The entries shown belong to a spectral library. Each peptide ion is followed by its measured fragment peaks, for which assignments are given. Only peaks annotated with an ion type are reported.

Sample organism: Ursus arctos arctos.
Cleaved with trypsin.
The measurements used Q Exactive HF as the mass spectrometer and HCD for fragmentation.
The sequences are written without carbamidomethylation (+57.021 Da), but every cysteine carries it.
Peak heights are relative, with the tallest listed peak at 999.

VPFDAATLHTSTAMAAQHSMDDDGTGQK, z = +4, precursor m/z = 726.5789
- 217.134, 735 = int. PF-CO
- 245.128, 248 = int. PF
- 258.145, 83 = y2-NH3
- 263.102, 94 = int. FD
- 332.192, 201 = y3
- 334.140, 102 = int. FDA
- 360.155, 438 = int. PFD
- 431.193, 179 = int. PFDA
- 490.263, 526 = y5
- 502.226, 111 = int. PFDAA
- 586.730, 92 = y11-H2O^2+
- 595.741, 381 = y11^2+
- 603.278, 102 = int. PFDAAT
- 605.289, 268 = y6
- 651.259, 124 = y12-NH3^2+
- 695.293, 89 = y13^2+
- 701.816, 179 = y27^4+
- 702.063, 292 = y27^4+ 13C
- 702.315, 287 = y7-H2O
- 720.316, 222 = y7
- 730.808, 108 = y14^2+
- 796.329, 98 = y15^2+
- 815.698, 125 = y24^3+
- 831.846, 132 = y16^2+
- 835.338, 214 = y8
- 854.046, 256 = y25^3+
- 882.374, 162 = y17^2+
- 903.069, 259 = y26^3+
- 925.887, 247 = y18^2+
- 966.382, 441 = y9
- 976.412, 425 = y19^2+
- 1035.933, 193 = y20-H2O^2+
- 1044.942, 273 = y20^2+
- 1053.414, 999 = y10
- 1101.489, 107 = y21^2+
- 1172.465, 96 = y11-H2O
- 1190.476, 508 = y11
- 1301.509, 111 = y12-NH3
Match probability: 99%

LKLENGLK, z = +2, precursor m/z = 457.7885
- 84.045, 31 = E-H2O immonium
- 84.082, 252 = K-NH3 immonium
- 86.097, 451 = L/I immonium
- 101.108, 14 = K immonium
- 102.056, 36 = E immonium
- 129.103, 999 = y1-H2O
- 130.087, 72 = y1-NH3
- 147.113, 103 = y1
- 225.161, 26 = b2-NH3
- 242.187, 60 = b2
- 260.198, 15 = y2
- 285.158, 16 = int. NGL
- 301.116, 14 = int. ENG
- 317.220, 27 = y3
- 355.272, 19 = b3
- 392.733, 61 = y7-NH3^2+
- 401.247, 112 = y7^2+
- 431.264, 68 = y4
- 542.296, 25 = y5-H2O
- 560.307, 80 = y5
- 638.352, 16 = b6-NH3
- 655.379, 29 = b6
- 656.367, 20 = y6-NH3
- 673.391, 359 = y6
- 801.488, 47 = y7
Match probability: 99%

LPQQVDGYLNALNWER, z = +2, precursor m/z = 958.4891
- 136.076, 37 = Y immonium
- 175.119, 156 = y1
- 183.149, 132 = a2
- 198.124, 55 = int. PQ-CO
- 211.144, 108 = b2
- 226.118, 374 = int. PQ
- 228.135, 27 = int. QV
- 257.124, 72 = int. QQ
- 304.161, 78 = y2
- 321.191, 83 = b3-H2O
- 339.204, 96 = b3
- 354.177, 403 = int. PQQ
- 467.261, 235 = b4
- 490.241, 100 = y3
- 538.335, 118 = a5
- 566.329, 119 = b5
- 568.272, 134 = int. PQQVD
- 587.254, 39 = y4-NH3
- 604.283, 200 = y4
- 681.358, 96 = b6
- 717.368, 157 = y5
- 788.403, 189 = y6
- 844.411, 132 = y14-H2O^2+
- 873.448, 38 = a8
- 884.423, 82 = b8-NH3
- 893.432, 106 = y15-NH3^2+
- 901.439, 51 = b8
- 901.946, 208 = y15^2+
- 902.447, 508 = y7
- 949.979, 41 = parent-NH3^2+
- 998.501, 35 = y8-NH3
- 1015.531, 409 = y8
- 1178.595, 137 = y9
- 1218.588, 31 = y10-NH3
- 1235.616, 760 = y10
- 1333.614, 61 = y11-NH3
- 1350.644, 999 = y11
- 1432.697, 32 = y12-NH3
- 1449.712, 574 = y12
- 1559.764, 55 = y13-H2O
- 1560.749, 141 = y13-NH3
- 1577.772, 402 = y13
- 1687.825, 43 = y14-H2O
- 1688.806, 125 = y14-NH3
- 1705.830, 195 = y14
Match probability: 99%

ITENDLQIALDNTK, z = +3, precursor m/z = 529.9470
- 129.103, 334 = y1-H2O
- 130.087, 84 = y1-NH3
- 147.113, 128 = y1
- 157.134, 188 = int. IA-CO
- 185.129, 146 = int. IA
- 187.145, 133 = a2
- 197.130, 170 = b2-H2O
- 201.124, 92 = int. DL-CO
- 215.140, 153 = b2
- 216.099, 78 = int. NT
- 229.119, 85 = int. DL
- 230.077, 101 = int. ND
- 231.099, 142 = int. TE
- 242.150, 80 = int. LQ
- 248.161, 166 = y2
- 326.171, 101 = b3-H2O
- 341.109, 122 = int. END-H2O
- 343.163, 162 = int. NDL
- 344.191, 67 = y3-H2O
- 345.181, 90 = y3-NH3
- 359.120, 143 = int. END
- 362.205, 289 = y3
- 442.747, 77 = y8-H2O^2+
- 444.209, 61 = int. LDNT
- 458.224, 59 = b4
- 459.222, 64 = y4-H2O
- 477.232, 455 = y4
- 545.260, 65 = a5
- 555.244, 176 = b5-H2O
- 556.231, 123 = b5-NH3
- 573.253, 656 = b5
- 590.317, 585 = y5
- 661.354, 999 = y6
- 668.324, 74 = b6-H2O
- 669.316, 75 = b6-NH3
- 686.343, 80 = b6
- 756.420, 62 = y7-H2O
- 774.440, 489 = y7
- 797.374, 63 = b7-NH3
- 814.395, 140 = b7
- 885.471, 171 = y8-NH3
- 902.492, 74 = y8
Match probability: 99%